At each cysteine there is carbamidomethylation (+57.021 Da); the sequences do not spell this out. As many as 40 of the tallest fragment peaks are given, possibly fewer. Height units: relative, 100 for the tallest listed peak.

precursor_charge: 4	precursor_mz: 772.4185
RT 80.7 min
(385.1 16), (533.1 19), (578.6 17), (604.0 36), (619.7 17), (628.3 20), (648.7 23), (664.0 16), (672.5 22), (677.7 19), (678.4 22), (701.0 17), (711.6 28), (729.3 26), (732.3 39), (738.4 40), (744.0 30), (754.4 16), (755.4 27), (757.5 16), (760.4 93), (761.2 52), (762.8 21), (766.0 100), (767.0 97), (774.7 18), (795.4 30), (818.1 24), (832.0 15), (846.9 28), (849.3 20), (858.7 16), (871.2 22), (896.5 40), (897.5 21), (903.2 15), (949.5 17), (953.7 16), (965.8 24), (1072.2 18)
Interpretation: unassigned
Precursor neutral mass: 3085.645 Da

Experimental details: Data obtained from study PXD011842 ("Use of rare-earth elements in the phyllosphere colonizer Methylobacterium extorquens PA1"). Source organism: Methylorubrum extorquens PA1. Sample details: strain: PA1; material: bacterial cells; setting: in planta (Arabidopsis thaliana phyllosphere). Digested with trypsin. Acquisition details: instrument Orbitrap Fusion, fragmentation HCD. Expect fragment mass errors of up to 0.5 m/z.